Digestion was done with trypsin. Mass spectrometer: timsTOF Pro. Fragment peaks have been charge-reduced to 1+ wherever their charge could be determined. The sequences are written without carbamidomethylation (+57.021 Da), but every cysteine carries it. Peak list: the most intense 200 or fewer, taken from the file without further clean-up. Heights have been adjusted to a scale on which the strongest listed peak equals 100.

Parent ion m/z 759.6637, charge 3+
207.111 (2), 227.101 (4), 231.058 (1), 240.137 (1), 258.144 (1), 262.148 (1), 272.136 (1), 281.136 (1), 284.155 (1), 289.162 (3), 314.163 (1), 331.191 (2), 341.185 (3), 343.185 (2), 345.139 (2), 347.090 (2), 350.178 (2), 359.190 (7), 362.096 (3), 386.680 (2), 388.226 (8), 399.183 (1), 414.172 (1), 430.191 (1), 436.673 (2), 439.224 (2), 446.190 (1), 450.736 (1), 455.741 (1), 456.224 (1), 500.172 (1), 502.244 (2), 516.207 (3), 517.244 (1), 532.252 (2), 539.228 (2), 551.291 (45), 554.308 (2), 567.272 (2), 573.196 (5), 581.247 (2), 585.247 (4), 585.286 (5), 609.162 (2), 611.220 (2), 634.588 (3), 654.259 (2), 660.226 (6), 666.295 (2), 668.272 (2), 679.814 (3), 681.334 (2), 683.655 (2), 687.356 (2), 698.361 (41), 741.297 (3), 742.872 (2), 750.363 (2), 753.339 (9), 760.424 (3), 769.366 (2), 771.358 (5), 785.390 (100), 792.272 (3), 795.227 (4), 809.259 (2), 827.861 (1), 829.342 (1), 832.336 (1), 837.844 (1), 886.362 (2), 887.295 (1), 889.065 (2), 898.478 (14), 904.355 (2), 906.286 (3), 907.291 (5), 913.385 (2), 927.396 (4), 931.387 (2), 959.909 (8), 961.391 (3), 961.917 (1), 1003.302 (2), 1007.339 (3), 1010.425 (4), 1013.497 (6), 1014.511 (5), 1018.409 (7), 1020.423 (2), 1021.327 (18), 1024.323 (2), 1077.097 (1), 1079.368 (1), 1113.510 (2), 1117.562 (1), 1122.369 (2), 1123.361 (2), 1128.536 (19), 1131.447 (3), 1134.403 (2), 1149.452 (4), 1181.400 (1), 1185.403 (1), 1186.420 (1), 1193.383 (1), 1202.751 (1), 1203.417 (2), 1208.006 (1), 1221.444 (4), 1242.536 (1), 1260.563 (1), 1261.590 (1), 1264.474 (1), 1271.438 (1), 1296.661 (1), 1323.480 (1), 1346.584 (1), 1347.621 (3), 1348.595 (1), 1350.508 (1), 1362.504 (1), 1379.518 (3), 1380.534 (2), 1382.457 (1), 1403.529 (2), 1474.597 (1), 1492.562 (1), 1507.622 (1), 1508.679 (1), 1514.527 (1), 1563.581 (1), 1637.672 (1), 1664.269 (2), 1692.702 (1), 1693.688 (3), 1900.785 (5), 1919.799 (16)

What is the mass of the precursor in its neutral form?
2275.969 Da = 3 × (m/z − 1.00728).

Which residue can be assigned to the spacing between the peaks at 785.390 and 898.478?
A gap of 113.088 fits leucine or isoleucine (L/I), residue mass 113.084.

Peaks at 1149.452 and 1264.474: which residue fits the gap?
A difference of 115.022 is observed; it matches aspartate (D), residue mass 115.027.

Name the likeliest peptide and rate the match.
{"SVATPEGECSMDDLSFYVNR": 0.99}

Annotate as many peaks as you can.
m/z 289.162: y2 +NR
m/z 388.226: y3 +V
m/z 551.291: y4 +Y
m/z 698.361: y5 +F
m/z 785.390: y6 +S
m/z 898.478: y7 +L
m/z 1013.497: y8 +D
m/z 1128.536: y9 +D
m/z 1346.584: y11 +SM
m/z 1692.702: y14 +GEC
m/z 959.909: y16(2+) +PE
m/z 1010.425: y17(2+) +T
m/z 258.144: b3 +SVA
m/z 359.190: b4 +T
m/z 585.286: b6 +PE
m/z 771.358: b8 +GE
m/z 931.387: b9 +C
m/z 1018.409: b10 +S
m/z 1149.452: b11 +M
m/z 1264.474: b12 +D
m/z 1379.518: b13 +D
m/z 1492.562: b14 +L
m/z 272.136: y2-NH3
m/z 681.334: y5-NH3
m/z 1242.536: y10-NH3
m/z 837.844: y14-H2O(2+)
m/z 1900.785: y16-H2O
m/z 240.137: b3-H2O
m/z 341.185: b4-H2O
m/z 567.272: b6-H2O
m/z 753.339: b8-H2O
m/z 913.385: b9-H2O
m/z 1131.447: b11-H2O
m/z 1474.597: b14-H2O
m/z 227.101: internal-PE
m/z 573.196: internal-PEGEC
m/z 660.226: internal-PEGECS

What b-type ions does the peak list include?
b3, b4, b6, b8, b9, b10, b11, b12, b13 and b14.

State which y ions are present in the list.
y2, y3, y4, y5, y6, y7, y8, y9, y11, y14, y16 and y17.

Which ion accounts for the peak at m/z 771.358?
m/z 771.358 is b8: the first 8 residues (SVATPEGE), charge 1+.